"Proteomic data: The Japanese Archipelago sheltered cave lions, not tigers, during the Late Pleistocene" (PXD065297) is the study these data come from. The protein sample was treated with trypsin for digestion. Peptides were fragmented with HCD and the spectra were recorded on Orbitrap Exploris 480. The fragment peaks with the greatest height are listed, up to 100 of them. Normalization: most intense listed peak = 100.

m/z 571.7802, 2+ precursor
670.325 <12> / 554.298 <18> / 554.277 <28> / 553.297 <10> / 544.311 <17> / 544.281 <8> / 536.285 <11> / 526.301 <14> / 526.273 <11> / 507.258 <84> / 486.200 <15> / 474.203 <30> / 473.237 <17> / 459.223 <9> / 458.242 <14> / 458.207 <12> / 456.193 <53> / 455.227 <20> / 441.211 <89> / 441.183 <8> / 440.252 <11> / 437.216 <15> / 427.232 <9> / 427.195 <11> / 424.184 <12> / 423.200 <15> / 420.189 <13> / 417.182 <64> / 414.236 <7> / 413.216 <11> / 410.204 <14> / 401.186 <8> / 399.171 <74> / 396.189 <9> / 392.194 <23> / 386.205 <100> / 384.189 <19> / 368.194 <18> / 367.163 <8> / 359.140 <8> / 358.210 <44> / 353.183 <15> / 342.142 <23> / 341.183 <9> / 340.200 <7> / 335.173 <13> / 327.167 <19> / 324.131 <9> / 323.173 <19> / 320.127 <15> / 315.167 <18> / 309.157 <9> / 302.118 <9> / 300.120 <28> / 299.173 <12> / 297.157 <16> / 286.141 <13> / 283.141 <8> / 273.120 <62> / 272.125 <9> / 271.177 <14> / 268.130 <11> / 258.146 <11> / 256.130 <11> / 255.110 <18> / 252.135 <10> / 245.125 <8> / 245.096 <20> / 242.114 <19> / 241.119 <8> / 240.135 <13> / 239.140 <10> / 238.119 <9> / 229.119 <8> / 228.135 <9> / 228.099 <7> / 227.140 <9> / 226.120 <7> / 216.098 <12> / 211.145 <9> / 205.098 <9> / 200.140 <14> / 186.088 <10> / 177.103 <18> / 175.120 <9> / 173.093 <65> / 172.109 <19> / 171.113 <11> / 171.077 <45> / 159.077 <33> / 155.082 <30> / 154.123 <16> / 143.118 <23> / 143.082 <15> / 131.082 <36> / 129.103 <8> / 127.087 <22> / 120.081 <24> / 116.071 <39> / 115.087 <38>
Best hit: SAGGISVPGPM[Oxidation]GP
How sure: likely
Next best: SAGGISVP[Oxidation]GPMGP (long shot); SAGGISVPGP[Oxidation]MGP (long shot)
Observed mass: 1141.546 Da
Annotation (first sequence):
y1: 116.071
a2: 131.082
y2-18: 155.082
b2: 159.077
y2: 173.093
AGG internal: 186.088
b3: 216.098
GGI internal: 228.135
GIS-18 internal: 240.135
a4: 245.125
PGP internal: 252.135
b4-18: 255.110
y3-64: 256.130
GIS internal: 258.146
b4: 273.120
AGGI internal: 299.173
y3-18: 302.118
GGIS internal: 315.167
y3: 320.127
SVPG internal: 341.183
y4-64: 353.183
a5: 358.210
GPM[Oxidation]G internal: 359.140
b5-18: 368.194
b5: 386.205
y4-18: 399.171
y5-64: 410.204
y4: 417.182
b6-18: 455.227
PGPM[Oxidation]G internal: 456.193
b6: 473.237
y5: 474.203
y6-64: 507.258
b7-18: 554.298
y7: 670.325